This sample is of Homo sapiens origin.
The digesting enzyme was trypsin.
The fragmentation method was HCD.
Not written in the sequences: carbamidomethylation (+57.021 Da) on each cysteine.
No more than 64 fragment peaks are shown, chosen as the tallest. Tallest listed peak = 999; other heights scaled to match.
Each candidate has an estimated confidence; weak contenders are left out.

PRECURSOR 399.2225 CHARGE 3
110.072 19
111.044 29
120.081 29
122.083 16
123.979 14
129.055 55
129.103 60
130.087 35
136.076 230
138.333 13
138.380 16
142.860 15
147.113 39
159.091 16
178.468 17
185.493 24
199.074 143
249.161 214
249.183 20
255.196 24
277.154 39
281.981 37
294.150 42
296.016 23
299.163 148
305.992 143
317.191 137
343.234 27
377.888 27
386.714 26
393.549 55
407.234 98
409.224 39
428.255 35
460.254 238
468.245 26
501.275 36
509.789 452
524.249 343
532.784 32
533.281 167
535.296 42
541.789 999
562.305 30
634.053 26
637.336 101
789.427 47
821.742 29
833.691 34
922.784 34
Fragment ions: y1 +K 147.113 | y2 +M[Oxidation] 294.150 | y3 +L 407.234 | y4 +Q 535.296 | y7^2 +REV 460.254 | y8^2 +Y 541.789 | b2 +IY 277.154 | b4 +RE 562.305 | b6 +VQ 789.427 | y1-H2O 129.103 | y1-NH3 130.087 | y3-CH4SO 343.234 | y7-CH4SO^2 428.255 | y8-CH4SO^2 509.789 | y8-H2O^2 532.784 | y8-NH3^2 533.281 | a2 249.161 | prec-CH4SO^3 377.888 | prec-NH3^3 393.549 | Imm-Y 136.076
Match: IYREVQLM[Oxidation]K
Confidence: fair
Could also be: IYREVQIM[Oxidation]K, speculative
I/L variants: identical fragment masses.
Measured neutral mass: 1194.646 Da